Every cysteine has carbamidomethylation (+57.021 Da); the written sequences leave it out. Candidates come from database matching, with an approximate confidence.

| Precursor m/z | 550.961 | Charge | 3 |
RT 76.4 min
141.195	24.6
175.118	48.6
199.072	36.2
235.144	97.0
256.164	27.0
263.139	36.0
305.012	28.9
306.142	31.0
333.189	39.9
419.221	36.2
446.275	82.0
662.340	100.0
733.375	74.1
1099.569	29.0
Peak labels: 175.118 y1 +R; 333.189 y3 +AS; 446.275 y4 +L; 662.340 y6 +SE; 733.375 y7 +A; 263.139 b2 +VY; 235.144 a2; 256.164 int AAL; 306.142 int YAA
Interpretation: VYAALLESAASELASR 90%
Modified residues: none
Elemental formula: C72H119N19O25
Calculated mass: 1649.8625 Da
Intensity explained: 78%
Bonds covered: 6 of 15
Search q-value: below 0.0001
Order not fixed by the main ion series: V1-Y2, A3-A9, S11-E12, A14-S15

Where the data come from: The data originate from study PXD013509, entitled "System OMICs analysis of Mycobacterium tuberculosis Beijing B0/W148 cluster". The origin of the sample is Mycobacterium tuberculosis. enzyme=trypsin. Data were collected on Q Exactive.